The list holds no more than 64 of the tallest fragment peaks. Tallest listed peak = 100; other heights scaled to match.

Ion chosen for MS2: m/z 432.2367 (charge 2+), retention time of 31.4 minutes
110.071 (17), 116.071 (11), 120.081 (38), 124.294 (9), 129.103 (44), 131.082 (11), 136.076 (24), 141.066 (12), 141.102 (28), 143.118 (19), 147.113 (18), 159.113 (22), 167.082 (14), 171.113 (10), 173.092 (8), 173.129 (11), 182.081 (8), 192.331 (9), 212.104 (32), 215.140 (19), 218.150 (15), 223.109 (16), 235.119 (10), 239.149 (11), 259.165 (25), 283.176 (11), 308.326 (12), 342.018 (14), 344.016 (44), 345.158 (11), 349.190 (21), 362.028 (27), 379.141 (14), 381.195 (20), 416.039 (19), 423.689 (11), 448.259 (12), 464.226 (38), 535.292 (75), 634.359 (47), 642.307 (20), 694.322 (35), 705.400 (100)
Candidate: GTAVSVMAK
Posterior probability: 0.99
PTMs: none
Theoretical neutral mass: 862.4582 Da
Matched intensity: 40%
Protein: RB1-inducible coiled-coil protein 1 (RB1CC1, Q8TDY2)
Measured neutral mass: 862.459 Da
Order not shown by the fragments: G1-T2
Peak identities: 129.10 y1-H2O, 131.08 a2, 141.07 b2-H2O, 147.11 y1, 212.10 b3-H2O, 218.15 y2, 349.19 y3, 448.26 y4, 535.29 y5, 634.36 y6, 705.40 y7

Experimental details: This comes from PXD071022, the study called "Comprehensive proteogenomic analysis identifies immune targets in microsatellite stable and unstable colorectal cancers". Biological source: Homo sapiens. Sample conditions: material: primary tumor tissue (colon); clinical group: colorectal adenocarcinoma; extract: HLA class I peptides (W6/32 immunoprecipitation). Take into account that no protease digestion was applied to these peptides. Data acquired on Orbitrap Ascend.